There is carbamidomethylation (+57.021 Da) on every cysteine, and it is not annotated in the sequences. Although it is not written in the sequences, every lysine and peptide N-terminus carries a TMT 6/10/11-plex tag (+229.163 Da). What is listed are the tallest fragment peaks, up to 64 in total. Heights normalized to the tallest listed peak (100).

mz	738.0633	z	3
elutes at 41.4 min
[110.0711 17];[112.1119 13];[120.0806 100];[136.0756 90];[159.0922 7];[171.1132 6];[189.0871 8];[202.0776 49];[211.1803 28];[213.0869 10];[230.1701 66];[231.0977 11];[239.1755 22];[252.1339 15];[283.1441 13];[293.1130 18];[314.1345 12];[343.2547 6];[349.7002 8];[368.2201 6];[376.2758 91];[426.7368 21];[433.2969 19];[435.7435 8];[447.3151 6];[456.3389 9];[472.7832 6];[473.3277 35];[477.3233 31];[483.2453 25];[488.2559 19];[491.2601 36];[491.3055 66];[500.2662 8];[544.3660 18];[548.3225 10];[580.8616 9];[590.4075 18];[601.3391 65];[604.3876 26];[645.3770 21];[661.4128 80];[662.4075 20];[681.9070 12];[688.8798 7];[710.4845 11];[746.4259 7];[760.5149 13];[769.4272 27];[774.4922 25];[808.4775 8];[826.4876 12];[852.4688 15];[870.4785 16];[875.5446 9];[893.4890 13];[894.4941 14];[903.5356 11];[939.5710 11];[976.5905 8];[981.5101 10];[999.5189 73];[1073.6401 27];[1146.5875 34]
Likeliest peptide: EELPATEFYQ[+0.9840]LGIDK
Confidence in the match: 0.99
Other candidates: nothing close
Chemical formula: C96[13C]8H160N18[15N]2O32 | Error: -1.6 ppm | Bond coverage: 12 of 14 | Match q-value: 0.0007 | Protein match: GTPase Der (der, A0A3G5Z0D3) | Residues: 126-140 | Precursor neutral mass: 2211.168 Da
Ions assigned: 376.2758: y1 | 491.3055: y2 | 604.3876: y3 | 661.4128: y4 | 774.4922: y5 | 903.5356: y6 | 488.2559: b2 | 601.3391: b3 | 769.4272: b5 | 870.4785: b6 | 999.5189: b7 | 1146.5875: b8 | 852.4688: b6-18 | 981.5101: b7-18 | 171.1132: internal LG | 213.0869: internal TE-18 | 231.0977: internal TE | 293.1130: internal YQ[+0.9840] | 120.0806: imm F | 136.0756: imm Y | 230.1701: tag ion

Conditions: Organism(s): Chryseobacterium sp. P567. Sample conditions: strain: WX1; material: cells; time: 24 h; medium: doxycycline degradation medium. The digestion used trypsin. Which instrument and fragmentation? Orbitrap Exploris 480 and HCD.